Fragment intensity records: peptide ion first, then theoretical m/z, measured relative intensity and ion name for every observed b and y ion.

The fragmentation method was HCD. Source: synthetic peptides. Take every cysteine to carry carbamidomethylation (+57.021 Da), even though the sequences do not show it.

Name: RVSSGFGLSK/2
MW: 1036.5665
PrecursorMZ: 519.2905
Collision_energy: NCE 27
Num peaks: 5
147.113 67 y1
234.145 100 y2
691.352 67 b7
804.436 100 b8
891.468 67 b9

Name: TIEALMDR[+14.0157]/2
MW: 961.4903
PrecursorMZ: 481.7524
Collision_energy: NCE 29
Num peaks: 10
189.135 13 y1
215.139 23 b2
274.647 2 y4++
304.162 4 y2
344.182 6 b3
415.219 3 b4
435.202 12 y3
548.286 13 y4
619.323 30 y5
748.366 100 y6

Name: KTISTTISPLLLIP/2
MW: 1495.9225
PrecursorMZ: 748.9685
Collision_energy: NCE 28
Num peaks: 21
116.071 44 y1
229.155 31 y2
230.150 2 b2
343.234 5 b3
416.742 1 b8++
430.266 3 b4
455.323 5 y4
465.269 18 b9++
521.811 44 b10++
531.314 6 b5
578.353 100 b11++
632.361 4 b6
634.895 37 b12++
691.437 5 b13++
745.445 18 b7
832.477 17 b8
929.530 1 b9
1042.614 63 b10
1155.698 89 b11
1268.782 66 b12
1381.866 8 b13

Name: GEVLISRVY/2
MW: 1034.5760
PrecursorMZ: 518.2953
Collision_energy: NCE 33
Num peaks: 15
182.081 15 y1
187.071 100 b2
281.150 6 y2
286.140 83 b3
319.187 2 y5++
375.729 1 y6++
399.224 14 b4
437.251 9 y3
512.308 1 b5
524.283 62 y4
637.367 85 y5
750.451 63 y6
755.441 7 b7
849.519 17 y7
854.509 3 b8

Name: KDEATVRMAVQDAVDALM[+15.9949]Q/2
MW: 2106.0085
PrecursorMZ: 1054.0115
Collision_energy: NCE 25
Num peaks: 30
147.076 12 y1
244.129 8 b2
294.112 58 y2
373.172 6 b3
407.196 19 y3
444.209 3 b4
478.233 25 y4
593.260 20 y5
644.325 5 b6
692.328 5 y6
757.885 6 b14++
763.365 12 y7
800.426 3 b7
815.399 20 b15++
850.917 30 b16++
867.929 5 y16++
878.392 4 y8
907.459 66 b17++
931.467 8 b8
932.451 9 y17++
980.977 100 b18++
1002.504 10 b9
1006.451 7 y9
1101.572 14 b10
1105.519 4 y10
1229.631 9 b11
1344.658 11 b12
1415.695 4 b13
1514.763 8 b14
1629.790 4 b15

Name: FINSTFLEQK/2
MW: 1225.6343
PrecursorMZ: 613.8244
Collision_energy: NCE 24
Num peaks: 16
147.113 3 y1
261.160 45 b2
275.171 6 y2
375.203 13 b3
404.214 7 y3
462.235 3 b4
483.748 4 y8++
517.298 7 y4
540.290 4 y9++
563.282 2 b5
664.366 13 y5
710.351 1 b6
765.414 13 y6
852.446 21 y7
966.489 100 y8
1079.573 4 y9

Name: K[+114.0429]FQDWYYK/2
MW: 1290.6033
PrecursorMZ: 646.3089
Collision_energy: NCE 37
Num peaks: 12
147.113 79 y1
310.176 100 y2
390.214 14 b2
473.239 52 y3
518.272 12 b3
633.299 13 b4
659.319 40 y4
774.346 33 y5
819.378 11 b5
902.404 36 y6
982.442 7 b6
1049.473 41 y7